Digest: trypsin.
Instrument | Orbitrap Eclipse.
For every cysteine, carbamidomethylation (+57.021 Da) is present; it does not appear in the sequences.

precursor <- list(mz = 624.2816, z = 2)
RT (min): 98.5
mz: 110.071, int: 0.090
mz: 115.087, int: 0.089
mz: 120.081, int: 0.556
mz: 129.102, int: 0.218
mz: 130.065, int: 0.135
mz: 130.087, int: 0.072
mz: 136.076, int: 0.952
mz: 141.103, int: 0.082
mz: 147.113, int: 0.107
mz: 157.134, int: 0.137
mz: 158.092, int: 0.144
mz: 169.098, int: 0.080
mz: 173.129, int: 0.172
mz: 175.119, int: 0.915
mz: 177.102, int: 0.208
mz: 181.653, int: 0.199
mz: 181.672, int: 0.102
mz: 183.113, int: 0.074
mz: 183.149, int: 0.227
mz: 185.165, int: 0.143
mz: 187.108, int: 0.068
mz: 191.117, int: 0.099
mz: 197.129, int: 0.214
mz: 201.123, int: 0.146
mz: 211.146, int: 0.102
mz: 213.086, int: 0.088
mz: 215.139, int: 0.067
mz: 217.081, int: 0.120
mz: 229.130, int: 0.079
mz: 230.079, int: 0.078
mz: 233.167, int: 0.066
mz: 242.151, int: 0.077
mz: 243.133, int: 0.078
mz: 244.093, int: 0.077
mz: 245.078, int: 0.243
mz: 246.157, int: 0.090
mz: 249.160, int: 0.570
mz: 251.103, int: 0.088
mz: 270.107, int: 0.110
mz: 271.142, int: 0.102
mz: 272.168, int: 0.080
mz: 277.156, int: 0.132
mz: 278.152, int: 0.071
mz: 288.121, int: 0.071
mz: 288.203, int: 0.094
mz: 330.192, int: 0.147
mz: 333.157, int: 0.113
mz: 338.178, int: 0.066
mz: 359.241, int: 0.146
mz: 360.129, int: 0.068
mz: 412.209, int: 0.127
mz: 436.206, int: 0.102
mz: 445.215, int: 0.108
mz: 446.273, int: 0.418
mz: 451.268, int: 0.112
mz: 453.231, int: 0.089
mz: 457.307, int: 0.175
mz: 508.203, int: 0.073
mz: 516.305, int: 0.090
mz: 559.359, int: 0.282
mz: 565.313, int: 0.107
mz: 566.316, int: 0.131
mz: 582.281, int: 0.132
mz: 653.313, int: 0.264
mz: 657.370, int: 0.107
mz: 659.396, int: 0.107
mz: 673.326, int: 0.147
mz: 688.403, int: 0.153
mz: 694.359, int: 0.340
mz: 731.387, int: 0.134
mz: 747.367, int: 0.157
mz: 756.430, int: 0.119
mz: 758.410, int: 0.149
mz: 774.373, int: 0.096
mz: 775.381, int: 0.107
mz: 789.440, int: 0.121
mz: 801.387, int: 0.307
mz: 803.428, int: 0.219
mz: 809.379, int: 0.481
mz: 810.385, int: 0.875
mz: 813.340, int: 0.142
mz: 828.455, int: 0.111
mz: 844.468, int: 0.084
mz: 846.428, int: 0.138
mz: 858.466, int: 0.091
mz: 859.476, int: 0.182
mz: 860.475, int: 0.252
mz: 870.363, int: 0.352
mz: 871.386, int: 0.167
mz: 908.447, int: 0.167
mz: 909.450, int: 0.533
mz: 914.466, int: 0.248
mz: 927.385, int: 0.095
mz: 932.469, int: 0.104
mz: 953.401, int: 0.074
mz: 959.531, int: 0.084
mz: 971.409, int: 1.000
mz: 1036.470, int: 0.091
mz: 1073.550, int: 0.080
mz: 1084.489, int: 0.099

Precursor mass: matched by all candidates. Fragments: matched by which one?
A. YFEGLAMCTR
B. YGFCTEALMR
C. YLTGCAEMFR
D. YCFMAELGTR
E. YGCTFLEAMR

C. In terms of matched b and y ions, the counts are 3 for A, 2 for B, 9 for C, 3 for D and 2 for E.

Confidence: confident
Peak identities:
* 971.409 = y8
* 136.076 = Imm-Y
* 175.119 = y1
* 249.160 = a2
* 120.081 = Imm-F
* 870.363 = y7
* 653.313 = y5
* 158.092 = y1-NH3
* 813.340 = y6
* 582.281 = y4
* 277.156 = b2
* 436.206 = y3-NH3
* 1084.489 = y9
* 453.231 = y3
* 953.401 = y8-H2O